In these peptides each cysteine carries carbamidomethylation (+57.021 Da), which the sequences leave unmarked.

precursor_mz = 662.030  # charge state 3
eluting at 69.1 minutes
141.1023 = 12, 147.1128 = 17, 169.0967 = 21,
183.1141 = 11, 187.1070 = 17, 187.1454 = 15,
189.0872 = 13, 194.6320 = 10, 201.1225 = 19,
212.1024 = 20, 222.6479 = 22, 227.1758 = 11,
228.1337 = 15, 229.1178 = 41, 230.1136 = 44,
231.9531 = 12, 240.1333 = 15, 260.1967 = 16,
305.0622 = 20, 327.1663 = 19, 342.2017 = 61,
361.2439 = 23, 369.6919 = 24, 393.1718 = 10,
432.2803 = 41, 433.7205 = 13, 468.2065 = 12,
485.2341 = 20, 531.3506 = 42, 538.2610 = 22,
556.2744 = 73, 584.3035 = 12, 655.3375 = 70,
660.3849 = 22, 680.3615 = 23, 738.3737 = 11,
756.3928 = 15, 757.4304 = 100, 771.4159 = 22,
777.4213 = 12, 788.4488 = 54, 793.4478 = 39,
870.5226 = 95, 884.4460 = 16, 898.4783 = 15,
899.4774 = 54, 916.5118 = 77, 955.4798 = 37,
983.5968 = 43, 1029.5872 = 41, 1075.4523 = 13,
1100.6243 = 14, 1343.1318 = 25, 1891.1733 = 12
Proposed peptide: APAASSAVTQALQQEVATLK
Posterior probability: 0.99
Elemental formula: C85H146N24O30
Theoretical neutral mass: 1983.0637 Da
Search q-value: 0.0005
Source protein: EB1 C-terminal domain-containing protein (SMACR_06655, A0A8S8ZU95)
Location: 113-132
Taxon: Sordaria macrospora
Precursor neutral mass: 1983.068 Da
Stretches of unproven order: A1-P2, A4-S6
Peak annotations:
141.10,a2
147.11,y1
169.10,b2
183.11,int(VT-H2O)
201.12,int(VT)
212.10,int(TQ-H2O)
229.12,int(EV)
230.11,int(TQ)
240.13,b3
260.20,y2
327.17,int(PAAS)
361.24,y3
432.28,y4
485.23,b6
531.35,y5
538.26,b7-H2O
556.27,b7
655.34,b8
660.38,y6
738.37,b9-H2O
756.39,b9
771.42,y7-NH3
788.45,y7
884.45,b10
899.48,y8-NH3
916.51,y8
955.48,b11
1029.59,y9
1100.62,y10

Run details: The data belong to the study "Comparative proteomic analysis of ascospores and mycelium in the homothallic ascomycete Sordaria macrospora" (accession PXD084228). This one is from Sordaria macrospora. Experimental condition: genotype: wild type; medium: SWG medium. Proteins were digested with trypsin. The measurements used Q Exactive HF as the mass spectrometer and HCD for fragmentation.